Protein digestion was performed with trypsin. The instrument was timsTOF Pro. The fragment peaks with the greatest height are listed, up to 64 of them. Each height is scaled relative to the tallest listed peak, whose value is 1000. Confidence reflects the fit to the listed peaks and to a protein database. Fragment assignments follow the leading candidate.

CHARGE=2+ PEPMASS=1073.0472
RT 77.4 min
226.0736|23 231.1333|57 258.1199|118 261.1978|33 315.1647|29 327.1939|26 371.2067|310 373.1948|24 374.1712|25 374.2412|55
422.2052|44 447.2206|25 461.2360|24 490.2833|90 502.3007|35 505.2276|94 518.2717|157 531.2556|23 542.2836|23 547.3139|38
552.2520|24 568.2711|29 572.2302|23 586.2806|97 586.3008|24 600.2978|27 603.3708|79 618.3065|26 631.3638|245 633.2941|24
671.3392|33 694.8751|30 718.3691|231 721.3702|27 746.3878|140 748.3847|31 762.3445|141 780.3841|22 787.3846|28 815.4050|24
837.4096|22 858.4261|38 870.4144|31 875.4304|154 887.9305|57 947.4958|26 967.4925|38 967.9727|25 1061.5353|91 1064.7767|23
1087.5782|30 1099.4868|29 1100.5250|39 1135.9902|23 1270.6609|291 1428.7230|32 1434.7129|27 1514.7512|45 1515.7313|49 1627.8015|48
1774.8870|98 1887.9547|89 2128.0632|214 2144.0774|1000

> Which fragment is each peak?
371.2067	b3
1270.6609	y11
631.3638	b5
718.3691	y6
518.2717	b4
875.4304	b7
746.3878	b6
258.1199	b2
1774.8870	y15
505.2276	int(FIDE)
490.2833	a4
1887.9547	y16
887.9305	y15^2+
374.2412	y3
1627.8015	y14
1514.7512	b13
502.3007	y4

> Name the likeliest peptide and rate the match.
  AWIFIDEPINEVSEQNIK (99%)

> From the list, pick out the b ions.
b2, b3, b4, b5, b6, b7 and b13.

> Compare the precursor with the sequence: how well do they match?
With a calculated m/z of 1073.0468, the error comes to +0.4 ppm.

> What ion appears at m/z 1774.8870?
The ion observed at m/z 1774.8870 is y15. It represents the last 15 residues (FIDEPINEVSEQNIK), charge 1+.

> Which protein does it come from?
Lipoprotein (SAMN05444388_101747, A0A1M5H8S4), residues 46 to 63.